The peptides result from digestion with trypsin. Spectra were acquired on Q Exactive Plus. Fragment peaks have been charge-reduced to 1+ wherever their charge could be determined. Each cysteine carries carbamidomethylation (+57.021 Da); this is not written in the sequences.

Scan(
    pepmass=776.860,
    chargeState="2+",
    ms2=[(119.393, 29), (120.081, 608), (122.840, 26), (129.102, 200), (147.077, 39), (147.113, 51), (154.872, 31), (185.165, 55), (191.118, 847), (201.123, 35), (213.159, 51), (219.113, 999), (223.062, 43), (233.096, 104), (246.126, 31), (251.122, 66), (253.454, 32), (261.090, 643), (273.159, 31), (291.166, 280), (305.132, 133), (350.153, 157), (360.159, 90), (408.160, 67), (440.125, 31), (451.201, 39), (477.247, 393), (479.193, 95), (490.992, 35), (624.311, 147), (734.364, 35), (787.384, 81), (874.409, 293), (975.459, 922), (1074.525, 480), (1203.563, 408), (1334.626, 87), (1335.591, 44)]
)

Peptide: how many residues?
13 residues long.

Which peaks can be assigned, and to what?
147.113 = y1 | 291.166 = y3 | 477.247 = y4 | 624.311 = y5 | 787.384 = y6 | 874.409 = y7 | 975.459 = y8 | 1074.525 = y9 | 1203.563 = y10 | 1334.626 = y11 | 219.113 = b2 | 350.153 = b3 | 479.193 = b4 | 129.102 = y1-18 | 273.159 = y3-18 | 191.118 = a2 | 451.201 = a4 | 201.123 = internal VT | 233.096 = internal ME-28 | 261.090 = internal ME | 360.159 = internal MEV | 408.160 = internal FME | 120.081 = imm. F

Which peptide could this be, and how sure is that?
AFMEVTSYFWGSK - 0.99

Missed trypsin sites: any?
Count: 0.

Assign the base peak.
Ion: b2. m/z: 219.113. Corresponds to the first 2 residues (AF), charge 1+.